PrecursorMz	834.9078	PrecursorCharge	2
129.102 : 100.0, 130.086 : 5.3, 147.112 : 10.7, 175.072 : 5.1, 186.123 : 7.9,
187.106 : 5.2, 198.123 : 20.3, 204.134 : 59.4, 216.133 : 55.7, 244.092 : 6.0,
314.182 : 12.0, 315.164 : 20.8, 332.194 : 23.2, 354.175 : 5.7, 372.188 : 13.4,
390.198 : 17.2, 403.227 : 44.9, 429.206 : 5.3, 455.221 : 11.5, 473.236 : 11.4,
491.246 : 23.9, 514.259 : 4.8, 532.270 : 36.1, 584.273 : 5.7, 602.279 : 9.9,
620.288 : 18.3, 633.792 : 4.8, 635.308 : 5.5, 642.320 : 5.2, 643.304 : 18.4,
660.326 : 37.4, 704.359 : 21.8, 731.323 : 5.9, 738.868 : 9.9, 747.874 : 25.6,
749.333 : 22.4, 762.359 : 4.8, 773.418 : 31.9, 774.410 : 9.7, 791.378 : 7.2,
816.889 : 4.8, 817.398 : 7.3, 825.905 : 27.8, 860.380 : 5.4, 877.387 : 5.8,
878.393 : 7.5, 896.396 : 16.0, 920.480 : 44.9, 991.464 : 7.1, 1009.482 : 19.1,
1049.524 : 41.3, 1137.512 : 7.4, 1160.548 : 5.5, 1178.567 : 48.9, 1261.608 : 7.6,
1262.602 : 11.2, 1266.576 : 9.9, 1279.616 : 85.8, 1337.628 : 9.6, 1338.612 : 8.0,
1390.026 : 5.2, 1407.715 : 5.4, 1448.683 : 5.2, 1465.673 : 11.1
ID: SSSKTEEFLQEAQGK
Confidence: near certain, 99%
Could also be: none close
Elemental formula: C70H113N19O28; Error: +0.5 ppm; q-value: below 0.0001; From protein: 6-phosphogluconate dehydrogenase, decarboxylating (BATR1942_10240, A0ABN3ZBJ5); Location: 35-49; Organism: Bacillus atrophaeus; Neutral mass: 1667.801 Da; Order taken from the database: none
Peak annotations:
  129.102 y1-H2O
  130.086 y1-NH3
  147.112 y1
  175.072 b2
  186.123 y2-H2O
  187.106 y2-NH3
  198.123 internal SK-H2O
  204.134 y2
  216.133 internal SK
  244.092 b3-H2O
  314.182 y3-H2O
  315.164 y3-NH3
  332.194 y3
  372.188 b4-H2O
  390.198 b4
  403.227 y4
  473.236 b5-H2O
  491.246 b5
  514.259 y5-H2O
  532.270 y5
  602.279 b6-H2O
  620.288 b6
  633.792 b11++
  642.320 y6-H2O
  643.304 y6-NH3
  660.326 y6
  704.359 y12++
  731.323 b7-H2O
  738.868 y13-H2O++
  747.874 y13++
  749.333 b7
  773.418 y7
  791.378 y14++
  825.905 parent-H2O++
  878.393 b8-H2O
  896.396 b8
  920.480 y8
  991.464 b9-H2O
  1009.482 b9
  1049.524 y9
  1160.548 y10-H2O
  1178.567 y10
  1261.608 y11-H2O
  1262.602 y11-NH3
  1266.576 b11
  1279.616 y11
  1337.628 b12
  1407.715 y12
  1465.673 b13

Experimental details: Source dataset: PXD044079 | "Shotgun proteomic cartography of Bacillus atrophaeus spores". Sampled organism(s): Bacillus atrophaeus ATCC 9372. Experimental condition: strain: ATCC 9372; material: spores; extract: SDS-PAGE single band, trypsin digest. The proteins had been digested by trypsin. Spectrometer: Q Exactive HF.